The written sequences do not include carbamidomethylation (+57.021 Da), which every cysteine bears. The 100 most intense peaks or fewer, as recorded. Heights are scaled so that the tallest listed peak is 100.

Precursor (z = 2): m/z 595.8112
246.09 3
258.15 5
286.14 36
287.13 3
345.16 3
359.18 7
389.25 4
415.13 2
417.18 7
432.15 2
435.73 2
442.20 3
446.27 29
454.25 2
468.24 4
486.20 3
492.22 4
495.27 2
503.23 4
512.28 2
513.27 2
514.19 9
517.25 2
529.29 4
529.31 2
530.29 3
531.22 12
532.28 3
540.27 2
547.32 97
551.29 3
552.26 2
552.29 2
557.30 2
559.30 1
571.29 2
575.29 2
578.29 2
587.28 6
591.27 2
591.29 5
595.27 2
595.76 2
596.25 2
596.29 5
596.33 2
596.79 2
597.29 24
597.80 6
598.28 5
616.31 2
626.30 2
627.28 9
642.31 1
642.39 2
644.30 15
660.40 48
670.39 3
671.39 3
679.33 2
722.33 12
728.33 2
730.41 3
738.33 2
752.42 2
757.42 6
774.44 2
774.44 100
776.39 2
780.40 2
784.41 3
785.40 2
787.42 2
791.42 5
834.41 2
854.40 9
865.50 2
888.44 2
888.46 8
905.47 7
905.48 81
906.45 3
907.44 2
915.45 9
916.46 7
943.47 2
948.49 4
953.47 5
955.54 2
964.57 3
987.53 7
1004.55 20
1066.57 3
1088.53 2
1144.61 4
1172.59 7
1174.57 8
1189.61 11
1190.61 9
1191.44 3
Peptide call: DAVMNITGTLR (0.99)
Modified residues: none | Formula: C49H87N15O17S | Share of listed intensity explained: 66% | Bonds covered: 7 of 10 | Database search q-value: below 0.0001 | Protein: Outer membrane autotransporter barrel domain protein (Amuc_1283, B2URM3) | Species: Akkermansia muciniphila | Stretches of unproven order: D1-A2, T9-R11
Interpreted peaks:
- a3, 258.15
- b3, 286.14
- internal-VMN, 345.16
- internal-MNI, 359.18
- y3, 389.25
- b4, 417.18
- y4, 446.27
- a5, 503.23
- b5-17, 514.19
- b5, 531.22
- y5, 547.32
- a6, 616.31
- b6-18, 626.30
- b6-17, 627.28
- y6-18, 642.39
- b6, 644.30
- y6, 660.40
- b7-17, 728.33
- y7-17, 757.42
- y7, 774.44
- y8-17, 888.46
- y8, 905.48
- y9-17, 987.53
- y9, 1004.55
- precursor, 1190.61
Probably mixed in: GALREDPDVIMVGEMR, charge 3, m/z 596.63; its peaks: y4 492.22, y5 591.29, y6 722.33, b8 854.40, b9 953.47

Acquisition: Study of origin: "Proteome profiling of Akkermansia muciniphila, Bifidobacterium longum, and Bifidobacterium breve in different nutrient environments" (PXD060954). The sample was taken from Akkermansia muciniphila ATCC BAA-835. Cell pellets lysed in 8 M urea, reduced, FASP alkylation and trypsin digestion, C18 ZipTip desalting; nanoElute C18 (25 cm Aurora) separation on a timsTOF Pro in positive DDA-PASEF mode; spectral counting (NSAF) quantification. Sample details: strain: ATCC BAA-835; treatment: monoculture; medium: BHI base medium; material: cell pellet; time: 24 h. Protein digestion was performed with trypsin. Data were collected on timsTOF Pro.